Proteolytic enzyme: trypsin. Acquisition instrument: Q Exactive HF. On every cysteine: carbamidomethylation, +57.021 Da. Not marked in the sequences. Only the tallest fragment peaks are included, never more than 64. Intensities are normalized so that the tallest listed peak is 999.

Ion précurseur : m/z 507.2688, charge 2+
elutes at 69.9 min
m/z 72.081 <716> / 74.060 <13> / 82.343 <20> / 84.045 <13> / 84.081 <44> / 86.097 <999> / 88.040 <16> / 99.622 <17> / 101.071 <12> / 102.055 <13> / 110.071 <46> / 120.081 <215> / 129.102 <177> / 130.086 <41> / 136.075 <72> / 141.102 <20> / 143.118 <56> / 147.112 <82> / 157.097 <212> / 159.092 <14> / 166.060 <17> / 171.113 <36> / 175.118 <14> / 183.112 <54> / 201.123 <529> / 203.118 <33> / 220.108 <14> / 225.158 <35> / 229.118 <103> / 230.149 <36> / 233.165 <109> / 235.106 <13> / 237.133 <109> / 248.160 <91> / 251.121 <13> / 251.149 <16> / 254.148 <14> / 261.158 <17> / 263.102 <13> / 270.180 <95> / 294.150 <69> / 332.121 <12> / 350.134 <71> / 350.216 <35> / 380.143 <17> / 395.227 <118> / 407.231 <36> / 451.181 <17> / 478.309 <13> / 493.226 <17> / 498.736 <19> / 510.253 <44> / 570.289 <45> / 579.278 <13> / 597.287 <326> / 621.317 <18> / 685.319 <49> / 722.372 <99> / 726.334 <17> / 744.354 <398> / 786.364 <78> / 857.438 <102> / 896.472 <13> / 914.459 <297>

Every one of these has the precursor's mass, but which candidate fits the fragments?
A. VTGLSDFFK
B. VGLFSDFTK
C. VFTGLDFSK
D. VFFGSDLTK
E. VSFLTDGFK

Answer: B

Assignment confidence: 99%
Interpreted peaks: 72.081 is V immonium, 74.060 is T immonium, 84.081 is K-NH3 immonium, 86.097 is L/I immonium, 88.040 is D immonium, 120.081 is F immonium, 129.102 is a2, 130.086 is y1-NH3, 143.118 is int(GL-CO), 147.112 is y1, 157.097 is b2, 171.113 is int(GL), 230.149 is y2-H2O, 233.165 is int(LF-CO), 235.106 is int(FS), 248.160 is y2, 261.158 is int(LF), 263.102 is int(DF), 270.180 is b3, 332.121 is int(FSD-H2O), 350.134 is int(FSD), 395.227 is y3, 451.181 is int(SDFT), 493.226 is y4-NH3, 510.253 is y4, 579.278 is y5-H2O, 597.287 is y5, 744.354 is y6, 857.438 is y7, 914.459 is y8